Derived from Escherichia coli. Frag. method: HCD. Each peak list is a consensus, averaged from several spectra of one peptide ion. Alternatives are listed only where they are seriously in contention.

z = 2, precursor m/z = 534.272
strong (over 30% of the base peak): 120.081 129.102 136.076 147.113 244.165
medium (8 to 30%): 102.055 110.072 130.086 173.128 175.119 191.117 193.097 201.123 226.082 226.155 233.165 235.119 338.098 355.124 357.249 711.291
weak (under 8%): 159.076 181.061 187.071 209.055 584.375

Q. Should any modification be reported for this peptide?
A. Yes. Reportable: cyclisation to pyroglutamate on Q1.

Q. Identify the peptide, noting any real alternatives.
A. {"Q(-17.03)NEENLLPK": 0.99}

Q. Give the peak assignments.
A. [(102.055, "imm(E)"), (129.102, "y1-H2O"), (130.086, "y1-NH3"), (147.113, "y1"), (209.055, "b2-NH3"), (226.082, "b2"), (226.155, "y2-H2O"), (244.165, "y2"), (338.098, "b3-NH3"), (355.124, "b3"), (357.249, "y3"), (584.375, "y5"), (711.291, "b6")]

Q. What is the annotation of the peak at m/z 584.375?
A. At m/z 584.375 the ion is y5, which denotes the last 5 residues (NLLPK), charge 1+.

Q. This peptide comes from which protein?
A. Uronate isomerase (uxaC, P0A8G3), residues 337 to 345.

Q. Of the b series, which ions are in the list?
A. b2, b3 and b6.

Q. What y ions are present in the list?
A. y1, y2, y3 and y5.